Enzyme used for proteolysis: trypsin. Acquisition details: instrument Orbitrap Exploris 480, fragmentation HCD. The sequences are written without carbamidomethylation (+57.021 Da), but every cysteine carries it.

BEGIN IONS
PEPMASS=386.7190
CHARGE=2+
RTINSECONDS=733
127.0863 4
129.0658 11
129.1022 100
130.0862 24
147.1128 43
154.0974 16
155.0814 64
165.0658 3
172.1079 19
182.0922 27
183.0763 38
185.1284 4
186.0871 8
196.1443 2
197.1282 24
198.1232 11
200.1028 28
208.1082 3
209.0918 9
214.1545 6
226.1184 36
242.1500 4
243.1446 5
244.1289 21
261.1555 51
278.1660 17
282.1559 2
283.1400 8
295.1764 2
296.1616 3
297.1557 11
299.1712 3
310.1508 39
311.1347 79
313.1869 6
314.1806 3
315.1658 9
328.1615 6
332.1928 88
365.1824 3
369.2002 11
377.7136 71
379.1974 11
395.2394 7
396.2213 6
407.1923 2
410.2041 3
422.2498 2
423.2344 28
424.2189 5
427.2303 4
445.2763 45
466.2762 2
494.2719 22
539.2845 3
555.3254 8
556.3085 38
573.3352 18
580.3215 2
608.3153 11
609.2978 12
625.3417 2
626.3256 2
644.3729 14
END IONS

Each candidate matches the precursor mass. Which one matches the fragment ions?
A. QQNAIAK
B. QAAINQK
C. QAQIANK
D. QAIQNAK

C, i.e. QAQIANK. The number of matched b and y ions is 3 for A, 5 for B, 9 for C and 7 for D.

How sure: 0.99
Peaks accounted for:
y1: 147.1128
y2: 261.1555
y3: 332.1928
y4: 445.2763
y5: 573.3352
y6: 644.3729
b2: 200.1028
b3: 328.1615
b6: 626.3256
y1-H2O: 129.1022
y1-NH3: 130.0862
y2-H2O: 243.1446
y2-NH3: 244.1289
y3-H2O: 314.1806
y3-NH3: 315.1658
y5-NH3: 556.3085
b2-H2O: 182.0922
b2-NH3: 183.0763
b3-H2O: 310.1508
b3-NH3: 311.1347
b4-H2O: 423.2344
b4-NH3: 424.2189
b5-H2O: 494.2719
b6-H2O: 608.3153
b6-NH3: 609.2978
a2: 172.1079
precursor-H2O(2+): 377.7136
internal-IA: 185.1284
internal-AN: 186.0871
internal-QI-CO: 214.1545
internal-QI: 242.1500
internal-IAN: 299.1712
internal-AQI: 313.1869
internal-QIAN: 427.2303